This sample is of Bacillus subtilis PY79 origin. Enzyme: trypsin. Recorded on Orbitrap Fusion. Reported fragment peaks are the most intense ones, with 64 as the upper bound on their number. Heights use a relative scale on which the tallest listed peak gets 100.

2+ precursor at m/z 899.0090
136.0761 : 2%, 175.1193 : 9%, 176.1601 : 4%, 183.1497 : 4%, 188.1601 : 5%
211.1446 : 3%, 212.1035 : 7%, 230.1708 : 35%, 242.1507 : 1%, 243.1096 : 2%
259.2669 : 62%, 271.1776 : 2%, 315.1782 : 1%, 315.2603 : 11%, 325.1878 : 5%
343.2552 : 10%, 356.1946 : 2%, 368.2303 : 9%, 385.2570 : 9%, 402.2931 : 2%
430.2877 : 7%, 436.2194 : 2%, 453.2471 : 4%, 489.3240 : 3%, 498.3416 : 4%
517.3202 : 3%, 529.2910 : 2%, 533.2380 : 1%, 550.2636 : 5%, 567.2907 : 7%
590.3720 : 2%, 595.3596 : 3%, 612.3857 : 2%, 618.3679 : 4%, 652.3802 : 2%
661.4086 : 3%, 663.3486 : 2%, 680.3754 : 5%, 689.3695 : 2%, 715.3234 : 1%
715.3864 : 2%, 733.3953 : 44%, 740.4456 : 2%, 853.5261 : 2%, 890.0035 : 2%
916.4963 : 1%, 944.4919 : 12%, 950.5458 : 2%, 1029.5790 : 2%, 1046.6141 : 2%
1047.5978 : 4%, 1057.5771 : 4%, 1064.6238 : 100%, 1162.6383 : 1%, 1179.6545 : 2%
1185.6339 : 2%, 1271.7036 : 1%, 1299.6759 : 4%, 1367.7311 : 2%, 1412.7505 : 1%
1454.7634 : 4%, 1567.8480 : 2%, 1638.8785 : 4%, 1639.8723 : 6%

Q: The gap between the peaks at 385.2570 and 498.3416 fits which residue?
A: Between the peaks lies a gap of 113.0846, matching leucine or isoleucine (L/I), for which the residue mass is 113.0841.

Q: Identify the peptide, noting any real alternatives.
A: [TMT6plex]-LSSTDPNLQNIPIR (confidence 99%)

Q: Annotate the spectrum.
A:
mz,ion
175.1193,y1
183.1497,int(IP-CO)
211.1446,int(IP)
212.1035,int(PN)
230.1708,cleaved tag
242.1507,int(LQ)
243.1096,int(QN)
271.1776,y2-NH3
315.2603,a1
325.1878,int(PNL)
343.2552,b1
356.1946,int(NLQ)
368.2303,y3-NH3
385.2570,y3
402.2931,a2
430.2877,b2
453.2471,int(PNLQ)
489.3240,a3
498.3416,y4
517.3202,b3
567.2907,int(PNLQN)
590.3720,a4
595.3596,y5-NH3
612.3857,y5
618.3679,b4
680.3754,int(PNLQNI)
715.3864,b5-H2O
733.3953,b5
740.4456,y6
853.5261,y7
890.0035,prec-H2O^2
916.4963,a7
944.4919,b7
950.5458,y8-NH3
1029.5790,a8
1047.5978,y9-NH3
1057.5771,b8
1064.6238,y9
1179.6545,y10
1185.6339,b9
1299.6759,b10
1367.7311,y12
1412.7505,b11
1454.7634,y13

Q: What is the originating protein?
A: DNA polymerase I (polA, O34996), residues 620 to 633.

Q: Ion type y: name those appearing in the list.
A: y1, y3, y4, y5, y6, y7, y9, y10, y12 and y13.

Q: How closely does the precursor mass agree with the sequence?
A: The m/z should be 899.0070 in theory, so the error is +2.2 ppm.

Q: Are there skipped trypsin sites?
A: Missed cleavages: none.